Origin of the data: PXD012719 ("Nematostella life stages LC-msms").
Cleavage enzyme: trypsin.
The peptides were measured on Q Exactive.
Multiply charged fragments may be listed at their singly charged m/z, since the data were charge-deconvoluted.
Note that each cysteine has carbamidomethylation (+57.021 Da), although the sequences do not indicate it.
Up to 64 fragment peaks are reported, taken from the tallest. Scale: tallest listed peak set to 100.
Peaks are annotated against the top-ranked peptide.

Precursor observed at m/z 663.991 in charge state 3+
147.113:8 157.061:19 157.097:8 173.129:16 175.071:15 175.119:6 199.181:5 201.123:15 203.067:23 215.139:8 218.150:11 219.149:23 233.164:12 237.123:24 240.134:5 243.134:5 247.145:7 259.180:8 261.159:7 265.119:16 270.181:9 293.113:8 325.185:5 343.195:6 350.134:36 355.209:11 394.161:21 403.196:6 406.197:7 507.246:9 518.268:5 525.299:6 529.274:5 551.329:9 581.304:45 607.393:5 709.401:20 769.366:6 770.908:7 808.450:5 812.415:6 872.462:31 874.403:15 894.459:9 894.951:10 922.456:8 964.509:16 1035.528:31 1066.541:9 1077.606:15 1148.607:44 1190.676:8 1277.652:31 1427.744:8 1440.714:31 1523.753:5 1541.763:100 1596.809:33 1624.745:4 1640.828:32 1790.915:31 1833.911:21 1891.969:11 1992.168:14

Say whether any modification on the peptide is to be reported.
No, there is none to report.

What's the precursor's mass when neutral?
Computed: 1988.951 Da. Method: (m/z − 1.00728) × 3.

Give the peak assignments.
{"147.113": "y1", "175.071": "a2", "201.123": "y2-NH3", "203.067": "b2", "215.139": "int(EL-CO)", "218.150": "y2", "219.149": "int(FV-CO)", "237.123": "int(TY-CO)", "243.134": "int(EL)", "247.145": "int(FV)", "265.119": "int(TY)", "293.113": "int(YE)", "350.134": "b3", "355.209": "y3", "394.161": "int(TYE)", "406.197": "int(YEL)", "507.246": "int(TYEL)", "518.268": "y8^2+", "581.304": "y5", "709.401": "y6", "872.462": "y7", "894.459": "y14^2+", "1035.528": "y8", "1148.607": "y9", "1277.652": "y10", "1440.714": "y11", "1523.753": "y12-H2O", "1541.763": "y12", "1640.828": "y13"}

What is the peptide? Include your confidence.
{"SDFVTYELYYKPEHAK": "very high"}

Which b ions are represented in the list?
b2 and b3.

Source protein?
Dynactin subunit 2 (NEMVEDRAFT_v1g242304, A7S251), residues 197 to 212.